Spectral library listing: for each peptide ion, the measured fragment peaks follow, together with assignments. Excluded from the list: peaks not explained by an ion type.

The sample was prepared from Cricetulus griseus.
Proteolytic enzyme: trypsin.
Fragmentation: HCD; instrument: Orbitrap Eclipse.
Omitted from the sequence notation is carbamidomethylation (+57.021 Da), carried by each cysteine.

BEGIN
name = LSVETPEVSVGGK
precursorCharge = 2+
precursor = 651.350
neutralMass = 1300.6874
m_z: 147.1121, height: 9, ion: y1
m_z: 173.1272, height: 25, ion: a2
m_z: 187.1075, height: 12, ion: y2-NH3
m_z: 201.1229, height: 46, ion: b2
m_z: 261.1567, height: 23, ion: y3
m_z: 282.1816, height: 39, ion: b3-H2O
m_z: 316.1525, height: 8, ion: int. SVE
m_z: 360.2250, height: 10, ion: y4
m_z: 437.2374, height: 10, ion: y9(2+)
m_z: 447.2580, height: 21, ion: y5
m_z: 542.2852, height: 11, ion: y11-H2O(2+)
m_z: 772.4177, height: 100, ion: y8
m_z: 873.4658, height: 52, ion: y9
m_z: 984.5081, height: 10, ion: y10-H2O
m_z: 1002.5035, height: 54, ion: y10
m_z: 1101.5769, height: 18, ion: y11
m_z: 1188.5996, height: 11, ion: y12
END
Confidence: 0.99